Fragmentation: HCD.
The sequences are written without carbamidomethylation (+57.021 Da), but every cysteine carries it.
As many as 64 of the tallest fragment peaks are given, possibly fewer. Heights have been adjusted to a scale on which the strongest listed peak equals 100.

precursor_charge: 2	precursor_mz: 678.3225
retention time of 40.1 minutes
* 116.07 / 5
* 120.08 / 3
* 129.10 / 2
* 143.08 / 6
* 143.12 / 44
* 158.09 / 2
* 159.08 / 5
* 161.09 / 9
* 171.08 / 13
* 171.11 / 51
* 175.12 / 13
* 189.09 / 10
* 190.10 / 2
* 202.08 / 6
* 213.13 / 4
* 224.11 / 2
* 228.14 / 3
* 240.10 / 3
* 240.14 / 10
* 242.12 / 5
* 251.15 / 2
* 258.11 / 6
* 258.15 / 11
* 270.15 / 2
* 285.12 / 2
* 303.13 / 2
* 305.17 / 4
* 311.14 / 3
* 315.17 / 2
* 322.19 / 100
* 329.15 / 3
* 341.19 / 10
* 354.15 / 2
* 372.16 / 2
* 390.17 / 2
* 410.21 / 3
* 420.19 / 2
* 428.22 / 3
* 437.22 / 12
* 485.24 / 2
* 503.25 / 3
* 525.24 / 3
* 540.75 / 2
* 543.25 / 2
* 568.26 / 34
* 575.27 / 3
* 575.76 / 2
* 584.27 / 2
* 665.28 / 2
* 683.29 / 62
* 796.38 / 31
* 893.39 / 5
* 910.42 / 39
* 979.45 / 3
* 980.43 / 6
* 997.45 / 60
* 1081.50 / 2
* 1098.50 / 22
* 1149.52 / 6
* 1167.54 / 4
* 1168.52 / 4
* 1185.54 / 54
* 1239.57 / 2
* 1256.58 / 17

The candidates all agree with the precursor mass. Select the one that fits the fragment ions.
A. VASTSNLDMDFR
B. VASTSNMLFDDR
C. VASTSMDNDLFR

Choose A, VASTSNLDMDFR. Per candidate, the matched b and y ions number 13 for A, 9 for B and 9 for C.

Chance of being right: 0.99
Matched peaks:
120.08	imm F
143.12	a2
158.09	y1-NH3
159.08	AS internal
161.09	ST-CO internal
171.08	ST-H2O internal
171.11	b2
175.12	y1
189.09	ST internal
202.08	SN internal
228.14	NL internal
240.14	b3-H2O
258.15	b3
285.12	TSN-H2O internal
303.13	TSN internal
305.17	y2-NH3
315.17	SNL internal
322.19	y2
341.19	b4-H2O
390.17	STSN internal
420.19	y3-NH3
428.22	b5-H2O
437.22	y3
540.75	y9-H2O²⁺
543.25	b6-NH3
568.26	y4
584.27	y10-H2O²⁺
665.28	y5-H2O
683.29	y5
796.38	y6
893.39	y7-NH3
910.42	y7
979.45	y8-H2O
980.43	y8-NH3
997.45	y8
1098.50	y9
1168.52	y10-NH3
1185.54	y10
1256.58	y11